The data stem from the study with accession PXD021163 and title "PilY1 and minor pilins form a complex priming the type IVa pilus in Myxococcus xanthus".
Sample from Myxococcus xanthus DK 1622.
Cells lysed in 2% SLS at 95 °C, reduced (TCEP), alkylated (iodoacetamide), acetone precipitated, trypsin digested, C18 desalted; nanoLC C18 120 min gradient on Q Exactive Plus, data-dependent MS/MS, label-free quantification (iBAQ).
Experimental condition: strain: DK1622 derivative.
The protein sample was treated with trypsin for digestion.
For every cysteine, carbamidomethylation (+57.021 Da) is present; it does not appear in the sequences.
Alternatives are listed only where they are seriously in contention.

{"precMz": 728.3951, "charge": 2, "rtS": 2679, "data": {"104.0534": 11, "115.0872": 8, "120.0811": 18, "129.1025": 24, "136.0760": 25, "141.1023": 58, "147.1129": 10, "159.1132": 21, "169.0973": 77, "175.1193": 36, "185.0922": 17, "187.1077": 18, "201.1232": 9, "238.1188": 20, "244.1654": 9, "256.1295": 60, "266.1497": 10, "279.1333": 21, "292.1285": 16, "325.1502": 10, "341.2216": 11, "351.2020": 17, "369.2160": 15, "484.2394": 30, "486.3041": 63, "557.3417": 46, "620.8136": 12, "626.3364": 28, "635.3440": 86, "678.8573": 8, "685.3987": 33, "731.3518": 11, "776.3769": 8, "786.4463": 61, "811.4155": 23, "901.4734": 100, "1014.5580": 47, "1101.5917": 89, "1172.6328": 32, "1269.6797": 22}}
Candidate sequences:
1) VSPASLDTQAPLTR: 99%
Molecular formula: C62H106N18O22; Theoretical neutral mass: 1454.7729 Da; Matched intensity: 76%; From protein: Non-ribosomal peptide synthase (MXAN_4414, Q1D438); Location: 617-630; Organism: Myxococcus xanthus; Measured neutral mass: 1454.776 Da; Residues whose order the peaks leave open: P11-T13
Annotation: 175.12 y(1), 486.30 y(4), 557.34 y(5), 685.40 y(6), 786.45 y(7), 901.47 y(8), 1014.56 y(9), 1101.59 y(10), 1172.63 y(11), 1269.68 y(12), 635.34 y(12)^2+, 678.86 y(13)^2+, 187.11 b(2), 626.34 y(12)-18^2+, 169.10 b(2)-18, 266.15 b(3)-18, 159.11 a(2), 185.09 int. SP, 201.12 int. SL, 238.12 int. SPA-18, 256.13 int. SPA, 369.22 int. PASL, 484.24 int. PASLD